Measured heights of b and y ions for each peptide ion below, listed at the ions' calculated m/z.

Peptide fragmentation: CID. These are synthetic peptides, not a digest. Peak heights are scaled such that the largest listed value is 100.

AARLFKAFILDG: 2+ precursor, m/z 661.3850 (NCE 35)
  191.066, 1 y2
  299.183, 6 b3
  304.150, 5 y3
  344.219, 2 b6^2
  379.737, 2 b7^2
  412.267, 5 b4
  417.234, 4 y4
  453.271, 6 b8^2
  509.813, 30 b9^2
  559.335, 39 b5
  564.303, 3 y5
  566.355, 35 b10^2
  590.348, 2 y10^2
  623.869, 100 b11^2
  635.340, 2 y6
  687.430, 29 b6
  758.467, 14 b7
  763.435, 4 y7
  905.536, 18 b8
  910.503, 1 y8
  1018.620, 23 b9
  1023.587, 2 y9

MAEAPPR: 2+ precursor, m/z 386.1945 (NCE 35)
  175.119, 27 y1
  203.085, 50 b2
  272.172, 7 y2
  285.156, 6 y5^2
  320.674, 8 y6^2
  332.127, 31 b3
  369.224, 70 y3
  403.165, 34 b4
  440.262, 46 y4
  500.217, 1 b5
  569.304, 100 y5
  640.341, 25 y6

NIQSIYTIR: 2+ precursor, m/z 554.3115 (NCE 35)
  175.119, 6 y1
  228.134, 26 b2
  288.203, 7 y2
  356.193, 20 b3
  389.251, 18 y3
  440.748, 13 y7^2
  443.225, 8 b4
  497.290, 5 y8^2
  665.398, 14 y5
  719.372, 9 b6
  752.430, 56 y6
  820.420, 3 b7
  880.489, 100 y7
  933.504, 2 b8

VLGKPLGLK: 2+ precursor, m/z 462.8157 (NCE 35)
  147.113, 2 y1
  213.160, 15 b2
  270.181, 2 b3
  317.218, 2 y3
  356.739, 22 y7^2
  398.276, 2 b4
  413.281, 65 y8^2
  527.355, 35 y5
  608.413, 2 b6
  655.450, 3 y6
  665.434, 1 b7
  712.472, 100 y7
  778.519, 10 b8
  825.556, 5 y8

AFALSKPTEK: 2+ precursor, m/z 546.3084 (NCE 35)
  219.113, 39 b2
  276.155, 2 y2
  290.150, 49 b3
  345.195, 3 y6^2
  358.211, 3 b7^2
  377.203, 5 y3
  401.737, 16 y7^2
  403.234, 6 b4
  437.256, 100 y8^2
  473.256, 1 b9^2
  474.256, 30 y4
  490.266, 7 b5
  510.790, 28 y9^2
  602.351, 20 y5
  618.361, 2 b6
  689.383, 86 y6
  802.467, 40 y7
  816.461, 1 b8
  873.504, 41 y8
  945.504, 9 b9